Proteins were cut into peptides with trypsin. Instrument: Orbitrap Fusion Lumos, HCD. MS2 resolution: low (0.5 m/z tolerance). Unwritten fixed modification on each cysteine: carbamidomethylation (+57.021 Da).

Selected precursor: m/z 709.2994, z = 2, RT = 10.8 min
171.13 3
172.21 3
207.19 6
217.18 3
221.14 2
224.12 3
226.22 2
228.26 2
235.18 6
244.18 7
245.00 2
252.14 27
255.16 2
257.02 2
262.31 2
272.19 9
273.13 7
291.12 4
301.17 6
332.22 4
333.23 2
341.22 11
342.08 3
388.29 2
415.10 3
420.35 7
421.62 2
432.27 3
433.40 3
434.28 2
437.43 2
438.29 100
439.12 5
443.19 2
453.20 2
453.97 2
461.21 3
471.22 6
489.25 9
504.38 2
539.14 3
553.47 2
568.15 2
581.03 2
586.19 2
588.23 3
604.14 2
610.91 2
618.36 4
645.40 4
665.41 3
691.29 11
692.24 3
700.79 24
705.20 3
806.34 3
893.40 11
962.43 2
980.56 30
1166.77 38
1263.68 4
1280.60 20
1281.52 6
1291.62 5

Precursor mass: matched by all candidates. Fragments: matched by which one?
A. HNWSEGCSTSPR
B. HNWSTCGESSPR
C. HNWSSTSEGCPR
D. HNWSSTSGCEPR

C.

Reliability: 99%
Assignments: 224.12 [a2], 235.18 [b2-NH3], 252.14 [b2], 255.16 [y2-NH3], 272.19 [y2], 420.35 [b3-H2O], 432.27 [y3], 438.29 [b3], 439.12 [b3+i], 471.22 [y4-H2O], 489.25 [y4], 618.36 [y5], 806.34 [y7], 893.40 [y8], 962.43 [y9-H2O], 980.56 [y9], 1166.77 [y10], 1280.60 [y11], 1281.52 [y11+i]